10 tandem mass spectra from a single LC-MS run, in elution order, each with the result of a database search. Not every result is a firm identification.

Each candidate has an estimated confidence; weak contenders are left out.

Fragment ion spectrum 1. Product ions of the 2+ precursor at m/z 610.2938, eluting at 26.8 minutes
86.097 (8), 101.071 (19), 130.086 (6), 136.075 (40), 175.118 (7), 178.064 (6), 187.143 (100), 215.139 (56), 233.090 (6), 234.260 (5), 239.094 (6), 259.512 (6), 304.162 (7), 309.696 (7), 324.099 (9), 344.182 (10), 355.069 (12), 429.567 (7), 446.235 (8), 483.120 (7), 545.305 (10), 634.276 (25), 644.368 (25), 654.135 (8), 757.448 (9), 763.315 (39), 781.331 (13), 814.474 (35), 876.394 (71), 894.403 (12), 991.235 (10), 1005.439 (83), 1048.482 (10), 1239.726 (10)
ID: TLELENSEER
Certainty: high
Modifications: none
Error: +0.2 ppm
Observed mass: 1218.573 Da
Fragment annotation:
ion	m/z
a2	187.14
y8	1005.44
y7	876.39
b2	215.14
y6	763.32
y5	634.28
b3	344.18
imm. L/I	86.10
y1	175.12
y2	304.16

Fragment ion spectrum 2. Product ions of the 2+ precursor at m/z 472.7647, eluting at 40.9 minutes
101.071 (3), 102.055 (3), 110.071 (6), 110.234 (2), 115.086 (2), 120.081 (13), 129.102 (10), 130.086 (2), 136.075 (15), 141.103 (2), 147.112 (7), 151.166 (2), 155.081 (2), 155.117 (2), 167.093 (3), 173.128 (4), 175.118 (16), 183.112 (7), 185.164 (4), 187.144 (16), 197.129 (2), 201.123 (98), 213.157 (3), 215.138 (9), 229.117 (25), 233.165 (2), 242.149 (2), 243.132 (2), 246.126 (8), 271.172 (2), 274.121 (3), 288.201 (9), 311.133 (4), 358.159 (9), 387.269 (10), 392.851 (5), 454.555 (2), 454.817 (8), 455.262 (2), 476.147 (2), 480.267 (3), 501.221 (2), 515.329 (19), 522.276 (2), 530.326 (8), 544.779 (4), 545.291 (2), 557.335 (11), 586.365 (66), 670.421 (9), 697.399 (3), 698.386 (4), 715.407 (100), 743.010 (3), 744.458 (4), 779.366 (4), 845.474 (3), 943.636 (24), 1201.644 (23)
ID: DLEAQVIR at M+1
Certainty: high
Modifications: none
Observed mass: 943.515 Da (M+1 peak)
Fragment annotation:
ion	m/z
y6	715.41
a2	201.12
y5	586.37
b2	229.12
y4	515.33
y1	175.12
y3	387.27
b3	358.16
y2	288.20
LE-CO internal	215.14
y6-NH3	698.39
VI-CO internal	185.16
y6-H2O	697.40
imm. Q	101.07
VI internal	213.16
imm. E	102.06
y2-NH3	271.17
LE internal	243.13

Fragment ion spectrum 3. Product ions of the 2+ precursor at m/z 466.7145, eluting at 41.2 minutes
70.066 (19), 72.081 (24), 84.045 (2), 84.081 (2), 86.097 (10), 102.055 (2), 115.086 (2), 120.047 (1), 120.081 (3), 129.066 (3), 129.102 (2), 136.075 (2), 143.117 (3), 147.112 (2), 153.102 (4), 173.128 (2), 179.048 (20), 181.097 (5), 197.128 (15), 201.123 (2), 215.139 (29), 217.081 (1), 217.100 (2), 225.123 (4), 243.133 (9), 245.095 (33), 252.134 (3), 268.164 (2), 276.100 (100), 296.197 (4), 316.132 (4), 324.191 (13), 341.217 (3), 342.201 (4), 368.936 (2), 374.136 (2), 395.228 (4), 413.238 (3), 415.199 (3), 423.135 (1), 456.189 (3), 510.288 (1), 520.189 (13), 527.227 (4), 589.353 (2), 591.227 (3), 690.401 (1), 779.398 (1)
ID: EIVAPM[+15.9949]PC[+57.0215]
Certainty: high
Modifications: oxidation on M6 and carbamidomethylation on C8
Error: +0.1 ppm
Observed mass: 931.414 Da
Fragment annotation:
ion	m/z
y2	276.10
PM[+15.9949] internal	245.10
a2	215.14
imm. V	72.08
y1	179.05
imm. P	70.07
b3-H2O	324.19
y4	520.19
imm. L/I	86.10
b2	243.13
b4-H2O	395.23
b2-H2O	225.12
APM[+15.9949] internal	316.13
y5-CH4SO	527.23
b3	342.20
VAPM[+15.9949] internal	415.20
y5	591.23
b4	413.24
y4-CH4SO	456.19
a1	102.06
imm. E-H2O	84.05
VAP internal	268.16
PM[+15.9949]-CO internal	217.10
b5	510.29
y3	423.14

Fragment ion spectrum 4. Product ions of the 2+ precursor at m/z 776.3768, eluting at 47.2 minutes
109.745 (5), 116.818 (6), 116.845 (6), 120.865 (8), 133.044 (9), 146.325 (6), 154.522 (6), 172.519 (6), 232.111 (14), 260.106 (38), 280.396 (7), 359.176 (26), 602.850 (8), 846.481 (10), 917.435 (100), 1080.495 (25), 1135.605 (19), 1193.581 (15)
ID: C[+57.0215]VVLYPSDGVSAER
Certainty: fairly high
Modifications: carbamidomethylation on C1
Error: -0.5 ppm
Observed mass: 1550.739 Da
Fragment annotation:
ion	m/z
y9	917.44
b2	260.11
b3	359.18
y10	1080.50
y11	1193.58
a2	232.11
a1	133.04

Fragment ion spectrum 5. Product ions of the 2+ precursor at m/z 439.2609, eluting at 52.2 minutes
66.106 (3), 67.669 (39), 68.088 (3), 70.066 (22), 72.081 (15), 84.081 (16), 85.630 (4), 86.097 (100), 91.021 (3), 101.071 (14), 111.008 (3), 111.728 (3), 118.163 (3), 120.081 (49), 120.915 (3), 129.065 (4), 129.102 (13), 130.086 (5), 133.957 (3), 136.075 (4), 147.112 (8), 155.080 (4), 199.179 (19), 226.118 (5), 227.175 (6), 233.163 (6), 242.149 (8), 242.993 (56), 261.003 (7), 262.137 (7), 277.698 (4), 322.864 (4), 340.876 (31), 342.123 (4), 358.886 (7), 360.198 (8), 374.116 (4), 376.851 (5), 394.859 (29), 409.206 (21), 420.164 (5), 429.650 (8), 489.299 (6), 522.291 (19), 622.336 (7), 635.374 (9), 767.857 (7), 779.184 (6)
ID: KNLLFDK
Certainty: medium
Observed mass: 876.507 Da
Fragment annotation:
ion	m/z
imm. L/I	86.10
imm. F	120.08
y3	409.21
y4	522.29
imm. K-NH3	84.08
y1-H2O	129.10
y5	635.37
y1	147.11
y2	262.14
y1-NH3	130.09
b2-NH3	226.12

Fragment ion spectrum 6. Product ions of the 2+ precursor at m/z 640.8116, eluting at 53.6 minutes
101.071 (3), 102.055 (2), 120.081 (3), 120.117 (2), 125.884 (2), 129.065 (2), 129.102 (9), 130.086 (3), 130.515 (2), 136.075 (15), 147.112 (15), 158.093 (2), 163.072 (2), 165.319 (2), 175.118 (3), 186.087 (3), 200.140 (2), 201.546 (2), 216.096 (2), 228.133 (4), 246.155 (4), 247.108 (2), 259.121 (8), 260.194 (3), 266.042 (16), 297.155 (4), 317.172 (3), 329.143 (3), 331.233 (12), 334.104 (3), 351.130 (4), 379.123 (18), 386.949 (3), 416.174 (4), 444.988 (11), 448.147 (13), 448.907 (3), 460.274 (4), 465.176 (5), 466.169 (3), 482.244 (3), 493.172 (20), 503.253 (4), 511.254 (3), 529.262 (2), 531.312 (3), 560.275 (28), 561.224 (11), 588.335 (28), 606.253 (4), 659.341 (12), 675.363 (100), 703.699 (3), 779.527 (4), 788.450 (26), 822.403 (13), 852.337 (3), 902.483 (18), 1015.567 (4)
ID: NC[+47.9847]LNISGAEALK
Certainty: fairly high
Modifications: trioxidation on C2
Error: +0.6 ppm
Observed mass: 1279.609 Da
Fragment annotation:
ion	m/z
y7	675.36
y6	588.34
y8	788.45
b4	493.17
b3	379.12
y9	902.48
b2	266.04
y1	147.11
y3	331.23
y1-H2O	129.10
a4	465.18
y10	1015.57
y4	460.27
a3	351.13
b5	606.25
LN internal	228.13
y5	531.31
y1-NH3	130.09
GAEA internal	329.14
GA-CO internal	101.07
y2	260.19
LN-CO internal	200.14
GA internal	129.07
SGA internal	216.10
imm. E	102.06

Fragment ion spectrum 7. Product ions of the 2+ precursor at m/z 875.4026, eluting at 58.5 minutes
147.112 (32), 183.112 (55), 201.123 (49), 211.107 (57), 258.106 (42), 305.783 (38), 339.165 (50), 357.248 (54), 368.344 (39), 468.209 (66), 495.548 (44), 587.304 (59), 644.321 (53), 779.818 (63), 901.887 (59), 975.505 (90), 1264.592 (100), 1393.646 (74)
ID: EVQEC[+57.0215]EFAID[+57.0215]DPIK
Certainty: very low
Other contenders: EVQEC[+57.0215]EFAIDD[+57.0215]PIK (very low)
Observed mass: 1748.791 Da
Fragment annotation (top candidate):
ion	m/z
y10	1264.59
y8	975.51
y11	1393.65
b4-H2O	468.21
b2-H2O	211.11
y3	357.25
y5	644.32
b3-H2O	339.17
a2	201.12
QE internal	258.11
y1	147.11

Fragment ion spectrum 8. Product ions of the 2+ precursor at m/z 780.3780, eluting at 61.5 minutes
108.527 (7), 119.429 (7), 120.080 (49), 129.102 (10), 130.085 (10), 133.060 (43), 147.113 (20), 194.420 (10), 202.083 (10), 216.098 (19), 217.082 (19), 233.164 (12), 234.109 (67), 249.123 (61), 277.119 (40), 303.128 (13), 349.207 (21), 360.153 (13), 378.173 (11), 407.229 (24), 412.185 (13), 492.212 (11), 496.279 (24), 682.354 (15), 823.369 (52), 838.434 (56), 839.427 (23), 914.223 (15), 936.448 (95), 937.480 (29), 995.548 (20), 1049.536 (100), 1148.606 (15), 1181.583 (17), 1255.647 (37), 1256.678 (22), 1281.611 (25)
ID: EFTDQVDQVFTTK at M+2
Certainty: high
Modifications: none
Observed mass: 1558.741 Da (M+2 peak)
Fragment annotation:
ion	m/z
a2	249.12
y7	838.43
imm. F	120.08
b2	277.12
y11	1281.61
y4	496.28
y3	349.21
y1	147.11
b3-H2O	360.15
FTDQ internal	492.21
b3	378.17
y1-NH3	130.09
y1-H2O	129.10

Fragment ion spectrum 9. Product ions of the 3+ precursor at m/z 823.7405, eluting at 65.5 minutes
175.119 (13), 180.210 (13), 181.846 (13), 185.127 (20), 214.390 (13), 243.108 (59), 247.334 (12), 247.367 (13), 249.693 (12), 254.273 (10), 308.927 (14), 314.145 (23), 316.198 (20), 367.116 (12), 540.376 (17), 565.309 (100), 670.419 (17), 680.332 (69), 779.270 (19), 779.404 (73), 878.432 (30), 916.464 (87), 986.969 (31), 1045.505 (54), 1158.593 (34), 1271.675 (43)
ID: IANQASESSYFLLEHVN[+0.9840]GAVYR
Certainty: fairly high
Modifications: deamidation on N17
Error: +1.0 ppm
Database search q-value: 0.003
Observed mass: 2468.200 Da
Fragment annotation:
ion	m/z
y5	565.31
y8	916.46
y7	779.40
y6	680.33
NQ internal	243.11
y9	1045.51
y11	1271.68
y10	1158.59
y15 2+	878.43
ANQ internal	314.15
b2	185.13
y1	175.12

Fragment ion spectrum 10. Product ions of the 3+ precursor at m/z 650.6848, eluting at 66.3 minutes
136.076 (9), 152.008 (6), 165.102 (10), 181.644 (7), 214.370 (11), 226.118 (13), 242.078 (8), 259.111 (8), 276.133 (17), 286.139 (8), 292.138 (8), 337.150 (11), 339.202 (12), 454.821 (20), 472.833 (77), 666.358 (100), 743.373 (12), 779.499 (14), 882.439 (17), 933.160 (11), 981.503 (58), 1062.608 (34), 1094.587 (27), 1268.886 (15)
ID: FQEPQLLIVTDPH[+57.0215]LDK
Certainty: very low
Other contenders: FQEPQLLIVTDPHLD[+57.0215]K (very low)
Observed mass: 1949.033 Da
Fragment annotation (top candidate):
ion	m/z
y5	666.36
y8	981.50
y9	1094.59
b2	276.13
y7	882.44
PQ internal	226.12
b6	743.37
PQL internal	339.20
b2-NH3	259.11

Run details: Organism(s): Paramecium tetraurelia. The study asks how the Paramecium PiggyMac (Pgm) domesticated transposase and its PgmL partners are targeted during programmed DNA elimination. Proximity labelling proteomes of Pgm and PgmL4a revealed condensin I subunits, and immunoprecipitations of a developmental condensin tested its physical links to the cleavage machinery. The peptides come from proteins digested with trypsin. Data acquired on timsTOF Pro 2.